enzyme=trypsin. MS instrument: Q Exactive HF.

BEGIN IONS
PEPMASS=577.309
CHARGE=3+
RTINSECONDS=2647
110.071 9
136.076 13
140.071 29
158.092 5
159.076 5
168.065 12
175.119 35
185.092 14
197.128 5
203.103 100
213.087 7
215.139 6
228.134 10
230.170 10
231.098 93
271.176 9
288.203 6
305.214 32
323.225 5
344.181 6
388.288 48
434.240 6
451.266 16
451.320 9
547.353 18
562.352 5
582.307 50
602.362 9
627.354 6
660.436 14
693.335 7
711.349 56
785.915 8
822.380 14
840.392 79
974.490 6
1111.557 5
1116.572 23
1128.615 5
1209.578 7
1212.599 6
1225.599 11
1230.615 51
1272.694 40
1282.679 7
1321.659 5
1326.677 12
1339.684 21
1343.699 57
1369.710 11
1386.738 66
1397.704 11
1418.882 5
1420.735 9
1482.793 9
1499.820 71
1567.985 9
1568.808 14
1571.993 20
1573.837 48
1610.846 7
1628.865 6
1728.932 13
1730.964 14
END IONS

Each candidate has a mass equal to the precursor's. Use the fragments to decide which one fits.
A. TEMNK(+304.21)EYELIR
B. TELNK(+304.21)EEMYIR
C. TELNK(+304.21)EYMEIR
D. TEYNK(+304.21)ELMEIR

B

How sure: confident
Ion assignments:
136.076	imm(Y)
158.092	y1-NH3+
175.119	y1+
203.103	a2+
213.087	b2-H2O+
228.134	int LN
231.098	b2+
271.176	y2-NH3+
288.203	y2+
305.214	whole tag
344.181	b3+
434.240	y3-NH3+
451.266	y3+
547.353	int NK(+304.21)
562.352	int K(+304.21)E
582.307	y4+
660.436	int LNK(+304.21)
693.335	y5-H2O+
711.349	y5+
822.380	y6-H2O+
840.392	y6+
1272.694	y7+
1369.710	y8-NH3+
1386.738	y8+
1482.793	y9-NH3+
1499.820	y9+
1610.846	y10-H2O+
1628.865	y10+